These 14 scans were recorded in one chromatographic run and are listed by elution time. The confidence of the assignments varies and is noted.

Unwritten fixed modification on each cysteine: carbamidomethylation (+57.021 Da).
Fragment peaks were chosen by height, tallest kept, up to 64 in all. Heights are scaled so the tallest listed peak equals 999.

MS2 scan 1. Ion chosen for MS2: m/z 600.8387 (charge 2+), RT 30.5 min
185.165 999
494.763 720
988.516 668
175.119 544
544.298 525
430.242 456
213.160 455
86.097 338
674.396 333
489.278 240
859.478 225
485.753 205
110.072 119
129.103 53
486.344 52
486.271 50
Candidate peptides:
* IVEGQGKGASVR (fairly confident)
Modified residues: none
Formula: C50H89N17O17
Explained intensity: 95%
Measured neutral mass: 1199.663 Da
Fragment matches: 86.097: immonium L/I; 175.119: y1; 185.165: a2; 213.160: b2; 430.242: y9++; 485.753: y10-H2O++; 489.278: y5; 494.763: y10++; 544.298: y11++; 674.396: y7; 859.478: y9; 988.516: y10

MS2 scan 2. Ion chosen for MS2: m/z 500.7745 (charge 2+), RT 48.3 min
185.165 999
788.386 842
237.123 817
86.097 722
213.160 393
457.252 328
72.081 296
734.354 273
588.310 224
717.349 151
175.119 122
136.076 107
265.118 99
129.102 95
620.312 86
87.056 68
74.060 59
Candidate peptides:
* LVAEGEQVR (fairly confident)
Modified residues: none
Formula: C42H73N13O15
Explained intensity: 66%
Measured neutral mass: 999.534 Da
Fragment matches: 72.081: immonium V; 86.097: immonium L/I; 175.119: y1; 185.165: a2; 213.160: b2; 588.310: y5; 717.349: y6; 788.386: y7

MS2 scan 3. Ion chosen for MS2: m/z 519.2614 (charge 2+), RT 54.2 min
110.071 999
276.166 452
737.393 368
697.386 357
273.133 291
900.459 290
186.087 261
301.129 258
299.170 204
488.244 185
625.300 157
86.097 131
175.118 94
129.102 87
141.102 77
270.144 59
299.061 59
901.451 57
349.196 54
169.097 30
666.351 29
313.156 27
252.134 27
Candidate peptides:
* HYAYLSQR (fairly confident)
Modified residues: none
Formula: C47H68N14O13
Explained intensity: 54%
Measured neutral mass: 1036.508 Da
Fragment matches: 86.097: immonium L/I; 110.071: immonium H; 175.118: y1; 273.133: a2; 301.129: b2; 666.351: y5; 737.393: y6; 900.459: y7

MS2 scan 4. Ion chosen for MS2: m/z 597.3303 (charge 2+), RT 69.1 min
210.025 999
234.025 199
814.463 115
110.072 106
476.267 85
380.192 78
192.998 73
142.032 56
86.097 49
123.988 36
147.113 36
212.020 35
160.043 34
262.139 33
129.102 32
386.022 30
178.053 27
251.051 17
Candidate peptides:
* IEHPQTLIDK (fairly confident)
Modified residues: none
Formula: C53H88N14O17
Explained intensity: 26%
Measured neutral mass: 1192.646 Da
Fragment matches: 86.097: immonium L/I; 110.072: immonium H; 129.102: y1-H2O; 147.113: y1; 262.139: y2; 380.192: b3; 476.267: y8++; 814.463: y7

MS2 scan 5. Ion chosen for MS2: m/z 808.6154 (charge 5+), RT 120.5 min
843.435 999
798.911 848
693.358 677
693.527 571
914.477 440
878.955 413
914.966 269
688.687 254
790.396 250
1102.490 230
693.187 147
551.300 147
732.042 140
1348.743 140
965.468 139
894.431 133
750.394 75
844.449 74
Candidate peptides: no confident match
Measured neutral mass: 4038.041 Da

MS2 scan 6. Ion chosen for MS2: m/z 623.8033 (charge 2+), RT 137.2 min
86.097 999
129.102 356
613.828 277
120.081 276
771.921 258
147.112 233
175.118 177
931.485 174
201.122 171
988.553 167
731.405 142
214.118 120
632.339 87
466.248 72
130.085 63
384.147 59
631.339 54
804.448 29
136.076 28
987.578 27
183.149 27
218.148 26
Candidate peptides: no confident match
Measured neutral mass: 1245.592 Da

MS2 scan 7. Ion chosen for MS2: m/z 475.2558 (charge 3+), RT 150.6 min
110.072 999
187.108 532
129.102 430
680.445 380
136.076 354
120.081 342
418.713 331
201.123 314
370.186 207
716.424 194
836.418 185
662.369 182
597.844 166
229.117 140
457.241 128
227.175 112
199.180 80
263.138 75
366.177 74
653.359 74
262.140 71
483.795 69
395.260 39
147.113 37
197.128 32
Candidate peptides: unassigned
Measured neutral mass: 1422.746 Da

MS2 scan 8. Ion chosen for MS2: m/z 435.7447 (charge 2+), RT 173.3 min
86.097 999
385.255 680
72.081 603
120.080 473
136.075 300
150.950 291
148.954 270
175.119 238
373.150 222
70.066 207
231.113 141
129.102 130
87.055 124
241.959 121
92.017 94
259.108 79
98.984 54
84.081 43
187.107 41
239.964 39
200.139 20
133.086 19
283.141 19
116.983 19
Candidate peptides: no reliable match
Measured neutral mass: 869.475 Da

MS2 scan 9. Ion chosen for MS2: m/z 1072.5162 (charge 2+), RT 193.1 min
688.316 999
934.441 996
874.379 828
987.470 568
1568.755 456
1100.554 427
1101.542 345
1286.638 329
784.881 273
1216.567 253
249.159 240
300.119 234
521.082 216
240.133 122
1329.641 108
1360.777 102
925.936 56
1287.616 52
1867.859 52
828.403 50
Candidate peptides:
* YLPDSPGQWLLGEPCQQR (fairly confident)
Modified residues: only the fixed ones
Formula: C95H142N26O29S
Explained intensity: 82%
Measured neutral mass: 2143.018 Da
Fragment matches: 249.159: a2; 300.119: PDS internal; 688.316: y5; 784.881: y13++; 828.403: y14++; 874.379: y7; 925.936: y16-NH3++; 934.441: y16++; 987.470: y8; 1100.554: y9; 1286.638: y10; 1568.755: y13; 1867.859: y16

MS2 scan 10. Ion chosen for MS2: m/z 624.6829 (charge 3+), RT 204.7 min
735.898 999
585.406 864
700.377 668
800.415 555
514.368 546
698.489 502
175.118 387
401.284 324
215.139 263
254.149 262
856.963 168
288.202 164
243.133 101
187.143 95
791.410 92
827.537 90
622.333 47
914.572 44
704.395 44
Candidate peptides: unidentified
Measured neutral mass: 1871.027 Da

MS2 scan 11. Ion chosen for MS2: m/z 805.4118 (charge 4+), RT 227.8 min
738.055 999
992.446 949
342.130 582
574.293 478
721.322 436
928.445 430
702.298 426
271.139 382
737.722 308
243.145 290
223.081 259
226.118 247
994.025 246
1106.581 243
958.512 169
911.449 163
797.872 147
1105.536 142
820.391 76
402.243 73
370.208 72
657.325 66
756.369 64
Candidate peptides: no confident match
Measured neutral mass: 3217.618 Da

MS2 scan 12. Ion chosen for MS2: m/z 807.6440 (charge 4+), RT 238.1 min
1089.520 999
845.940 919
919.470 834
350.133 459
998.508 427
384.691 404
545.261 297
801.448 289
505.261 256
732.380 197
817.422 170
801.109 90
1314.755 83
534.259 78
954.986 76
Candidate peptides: unidentified
Measured neutral mass: 3226.547 Da

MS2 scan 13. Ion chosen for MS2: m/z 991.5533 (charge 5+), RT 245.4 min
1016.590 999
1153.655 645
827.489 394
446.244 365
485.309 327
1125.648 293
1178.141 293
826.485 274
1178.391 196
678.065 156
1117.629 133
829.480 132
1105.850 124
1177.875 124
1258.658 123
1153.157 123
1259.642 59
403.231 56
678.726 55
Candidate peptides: none found
Measured neutral mass: 4952.730 Da

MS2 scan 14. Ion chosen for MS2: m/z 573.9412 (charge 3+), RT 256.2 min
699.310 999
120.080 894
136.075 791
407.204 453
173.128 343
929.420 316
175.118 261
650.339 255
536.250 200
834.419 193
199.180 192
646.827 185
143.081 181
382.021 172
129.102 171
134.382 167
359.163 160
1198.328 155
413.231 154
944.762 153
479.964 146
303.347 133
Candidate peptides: no confident match
Measured neutral mass: 1718.802 Da

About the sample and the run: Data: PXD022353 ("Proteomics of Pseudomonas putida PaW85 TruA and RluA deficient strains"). Organism of origin: Pseudomonas putida KT2440. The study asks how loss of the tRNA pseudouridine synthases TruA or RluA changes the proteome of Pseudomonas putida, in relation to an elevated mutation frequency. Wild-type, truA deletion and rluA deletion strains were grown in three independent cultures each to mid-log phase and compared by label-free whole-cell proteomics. Sample details: strain: PaW85 (KT2440 isogenic); material: whole cells; genotype: rluA deletion; medium: M9 glucose + casamino acids; time: mid-log phase. Enzyme: trypsin. The instrument used was LTQ Orbitrap XL.